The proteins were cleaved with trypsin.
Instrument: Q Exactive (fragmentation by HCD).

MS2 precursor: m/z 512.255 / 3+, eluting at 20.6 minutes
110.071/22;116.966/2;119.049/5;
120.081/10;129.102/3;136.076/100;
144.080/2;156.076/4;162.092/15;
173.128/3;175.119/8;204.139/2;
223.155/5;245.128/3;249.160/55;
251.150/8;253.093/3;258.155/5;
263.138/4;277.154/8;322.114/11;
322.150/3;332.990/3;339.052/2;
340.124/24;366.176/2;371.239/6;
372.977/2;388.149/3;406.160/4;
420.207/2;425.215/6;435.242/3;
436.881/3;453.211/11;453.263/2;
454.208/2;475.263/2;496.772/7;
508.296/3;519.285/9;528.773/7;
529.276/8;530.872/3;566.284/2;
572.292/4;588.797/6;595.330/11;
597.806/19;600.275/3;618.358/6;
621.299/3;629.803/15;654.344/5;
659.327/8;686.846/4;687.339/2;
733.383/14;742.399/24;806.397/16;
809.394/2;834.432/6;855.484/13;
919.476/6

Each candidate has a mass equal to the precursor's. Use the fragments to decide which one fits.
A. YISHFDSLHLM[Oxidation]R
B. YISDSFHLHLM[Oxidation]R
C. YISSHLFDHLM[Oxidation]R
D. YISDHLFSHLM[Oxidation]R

Which one? D, YISDHLFSHLM[Oxidation]R.

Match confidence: 0.99
Ions assigned: Y immonium 136.076, a2 249.160, int. SDH 340.124, y6-CH4SO 742.399, H immonium 110.071, y10-CH4SO 2+ 597.806, y6 806.397, y10 2+ 629.803, y7-CH4SO 855.484, y5-CH4SO 595.330, int. SDH-H2O 322.114, int. ISDH 453.211, F immonium 120.081, y5 659.327, y8 2+ iso1 529.276, y1 175.119, int. HL 251.150, b2 277.154, y8 2+ 528.773, y8-CH4SO 2+ 496.772, y3-CH4SO 371.239, y7 919.476, y2-CH4SO 258.155, int. HL-CO 223.155, y4 572.292, y4-CH4SO 508.296, int. DH 253.093, y3 435.242, y2 322.150, y10 3+ 420.207, int. DHL 366.176